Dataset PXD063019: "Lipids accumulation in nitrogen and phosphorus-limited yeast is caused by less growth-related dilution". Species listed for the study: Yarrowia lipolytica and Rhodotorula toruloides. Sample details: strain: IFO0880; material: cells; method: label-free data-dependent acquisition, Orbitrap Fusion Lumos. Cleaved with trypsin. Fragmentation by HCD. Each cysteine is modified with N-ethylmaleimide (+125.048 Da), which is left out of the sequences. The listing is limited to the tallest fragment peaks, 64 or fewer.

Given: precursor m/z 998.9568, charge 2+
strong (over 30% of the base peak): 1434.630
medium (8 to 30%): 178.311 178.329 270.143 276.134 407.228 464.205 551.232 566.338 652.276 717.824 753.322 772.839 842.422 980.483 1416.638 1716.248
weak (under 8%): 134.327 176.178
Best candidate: VSTFQPDQNQVTTSDDSK
Confidence: 0.90
PTMs: none
Chemical formula: C82H129N23O35
Calculated mass: 1995.9021 Da
Bond coverage: 5 of 17
Stretches of unproven order: V1-Q5, P6-V11, D15-K18
Peaks accounted for:
464.205: y(4)
551.232: y(5)
652.276: y(6)
753.322: y(7)
1434.630: y(13)
717.824: y(13)^2+
1416.638: y(13)-H2O
772.839: y(14)-H2O^2+
270.143: b(3)-H2O
276.134: internal FQ